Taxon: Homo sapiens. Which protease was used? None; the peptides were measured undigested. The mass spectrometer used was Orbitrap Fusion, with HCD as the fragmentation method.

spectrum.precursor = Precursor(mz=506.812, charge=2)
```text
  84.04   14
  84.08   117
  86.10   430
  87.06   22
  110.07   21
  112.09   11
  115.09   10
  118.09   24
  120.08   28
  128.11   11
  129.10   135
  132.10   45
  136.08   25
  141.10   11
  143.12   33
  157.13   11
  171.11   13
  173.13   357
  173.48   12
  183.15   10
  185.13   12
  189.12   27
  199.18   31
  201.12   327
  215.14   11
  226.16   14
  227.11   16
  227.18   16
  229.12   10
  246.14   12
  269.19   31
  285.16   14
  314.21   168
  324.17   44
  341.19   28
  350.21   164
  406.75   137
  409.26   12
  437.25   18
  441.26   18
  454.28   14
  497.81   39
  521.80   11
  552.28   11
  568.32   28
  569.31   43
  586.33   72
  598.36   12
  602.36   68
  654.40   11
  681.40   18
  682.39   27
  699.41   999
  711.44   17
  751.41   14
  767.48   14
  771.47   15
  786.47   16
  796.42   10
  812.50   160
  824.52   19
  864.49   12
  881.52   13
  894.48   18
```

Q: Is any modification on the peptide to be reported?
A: No, there is none to report.

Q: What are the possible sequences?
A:
1. SLLPSRINL, confident

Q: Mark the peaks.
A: 132.10 = y1; 246.14 = y2; 602.36 = y5; 699.41 = y6; 350.21 = y6++; 812.50 = y7; 406.75 = y7++; 201.12 = b2; 314.21 = b3; 654.40 = b6; 767.48 = b7; 881.52 = b8; 441.26 = b8++; 229.12 = y2-NH3; 681.40 = y6-H2O; 682.39 = y6-NH3; 864.49 = b8-NH3; 173.13 = a2; 497.81 = parent-H2O++; 199.18 = internal LL-CO; 227.18 = internal LL; 341.19 = internal PSR; 454.28 = internal LPSR; 568.32 = internal PSRIN; 86.10 = imm L/I; 87.06 = imm N; 112.09 = imm R-NH3

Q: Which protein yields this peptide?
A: PWWP domain-containing DNA repair factor 3B (PWWP3B, Q5H9M0), residues 358 to 366.

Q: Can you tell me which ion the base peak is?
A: The signal at m/z 699.41 corresponds to y6, namely the last 6 residues (PSRINL), charge 1+.

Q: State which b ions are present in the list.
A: b2, b3, b6, b7 and b8.

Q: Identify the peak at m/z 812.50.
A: The ion at m/z 812.50 is y7, corresponding to the last 7 residues (LPSRINL), charge 1+.